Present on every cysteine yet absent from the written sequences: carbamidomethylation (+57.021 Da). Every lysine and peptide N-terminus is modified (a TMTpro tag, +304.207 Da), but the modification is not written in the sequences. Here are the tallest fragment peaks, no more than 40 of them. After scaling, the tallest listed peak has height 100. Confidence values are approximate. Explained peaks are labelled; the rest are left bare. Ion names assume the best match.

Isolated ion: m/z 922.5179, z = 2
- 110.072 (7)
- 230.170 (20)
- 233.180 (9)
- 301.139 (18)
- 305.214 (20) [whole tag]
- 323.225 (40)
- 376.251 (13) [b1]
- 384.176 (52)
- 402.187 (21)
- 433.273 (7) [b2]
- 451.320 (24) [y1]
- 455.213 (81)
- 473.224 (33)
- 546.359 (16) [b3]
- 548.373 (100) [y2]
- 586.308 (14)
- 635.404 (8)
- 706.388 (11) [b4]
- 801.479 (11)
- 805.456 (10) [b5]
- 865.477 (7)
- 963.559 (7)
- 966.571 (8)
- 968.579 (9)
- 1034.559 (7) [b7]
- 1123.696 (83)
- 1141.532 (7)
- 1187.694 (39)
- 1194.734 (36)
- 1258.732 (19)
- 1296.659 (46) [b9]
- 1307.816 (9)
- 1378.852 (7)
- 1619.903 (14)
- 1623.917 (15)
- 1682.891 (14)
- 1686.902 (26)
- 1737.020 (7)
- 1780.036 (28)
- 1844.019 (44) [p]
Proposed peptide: AGICVTQFDPK
Match confidence: confident, 99%
Precursor error: +2.9 ppm | Share of listed intensity explained: 31% | Backbone bonds with an ion: 8 of 10 | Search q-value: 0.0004 | Source protein: Selenocysteine-specific elongation factor (EEFSEC, A0A9F5MXC1) | Position in protein: 284-294 | Protein's organism: Python bivittatus | Neutral mass: 1843.021 Da | Residues whose order the peaks leave open: T6-Q7, F8-D9

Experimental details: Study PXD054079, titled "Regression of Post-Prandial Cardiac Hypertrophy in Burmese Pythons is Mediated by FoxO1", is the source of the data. The biological material was derived from Python bivittatus. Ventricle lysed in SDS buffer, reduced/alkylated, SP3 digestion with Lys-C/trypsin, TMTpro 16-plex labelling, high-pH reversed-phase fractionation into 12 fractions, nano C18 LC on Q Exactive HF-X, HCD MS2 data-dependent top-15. Experimental condition: material: heart ventricle tissue; mixed: pooled feeding timepoints (TMT multiplex). The protease used was trypsin. The measurements were made on Q Exactive HF-X. The software merged each recognised isotope cluster into one peak at charge 1.